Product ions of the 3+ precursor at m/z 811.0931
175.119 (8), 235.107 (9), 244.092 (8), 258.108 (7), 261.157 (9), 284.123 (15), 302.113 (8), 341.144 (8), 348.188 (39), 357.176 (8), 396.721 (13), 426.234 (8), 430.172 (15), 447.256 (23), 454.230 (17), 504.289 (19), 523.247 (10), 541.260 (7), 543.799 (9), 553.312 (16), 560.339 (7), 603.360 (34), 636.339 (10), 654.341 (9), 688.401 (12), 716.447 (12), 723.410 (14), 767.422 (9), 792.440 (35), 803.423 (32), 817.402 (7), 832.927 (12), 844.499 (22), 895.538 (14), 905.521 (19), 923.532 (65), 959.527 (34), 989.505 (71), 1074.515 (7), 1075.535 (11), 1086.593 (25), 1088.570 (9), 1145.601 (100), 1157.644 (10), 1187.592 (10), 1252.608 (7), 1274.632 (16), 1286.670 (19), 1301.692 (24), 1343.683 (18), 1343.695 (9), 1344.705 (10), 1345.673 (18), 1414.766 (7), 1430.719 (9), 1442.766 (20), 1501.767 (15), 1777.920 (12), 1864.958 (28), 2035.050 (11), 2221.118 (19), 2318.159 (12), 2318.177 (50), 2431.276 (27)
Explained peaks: 1145.601: y_10, 989.505: y_8, 923.532: b_9, 348.188: y_3, 792.440: b_8-H2O, 803.423: y_7, 1086.593: b_10, 447.256: y_4, 1442.766: b_14, 1286.670: b_12, 905.521: b_9-H2O, 1345.673: y_12, 454.230: internal-PADGL, 553.312: b_5, 1274.632: y_11, 284.123: internal-PAD, 430.172: internal-WDQ, 895.538: a_9, 723.410: b_7, 396.721: b_8-H2O++, 688.401: y_6, 1344.705: b_13 M+1, 1157.644: b_11, 1088.570: y_9, 543.799: b_10++, 261.157: y_2, 1343.695: b_13, 235.107: internal-YA, 244.092: internal-DQ, 341.144: internal-PADG, 302.113: internal-WD, 175.119: b_3-H2O++, 357.176: internal-DQI, 258.108: internal-AEG, 560.339: y_5, 1414.766: a_14, 541.260: internal-PADGLS
Possible peptides: {"RIPADGLSIYAEGVWDQIVSNK": "99%"}
Calculated mass: 2430.2543 Da | Bond coverage: 14 of 21 | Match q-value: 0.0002 | Protein: GB1/RHD3-type G domain-containing protein (SEY1, A0A8S8ZF01) | Taxon: Sordaria macrospora | Measured neutral mass: 2430.257 Da

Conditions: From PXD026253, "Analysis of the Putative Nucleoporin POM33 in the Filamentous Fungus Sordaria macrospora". Sample species: Sordaria macrospora. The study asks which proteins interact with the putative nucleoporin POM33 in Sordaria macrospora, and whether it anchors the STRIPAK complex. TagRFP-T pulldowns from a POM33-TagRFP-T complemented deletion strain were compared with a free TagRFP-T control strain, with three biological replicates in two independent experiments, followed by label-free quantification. The sample: material: mycelium; medium: biomalt maize medium (BMM), liquid; time: 3 days growth; extract: anti-TagRFP-T pulldown, in-gel tryptic digest. The peptides result from digestion with trypsin. Instrument | Q Exactive HF. Where isotope peaks gave a fragment's charge, it was converted to its singly charged m/z.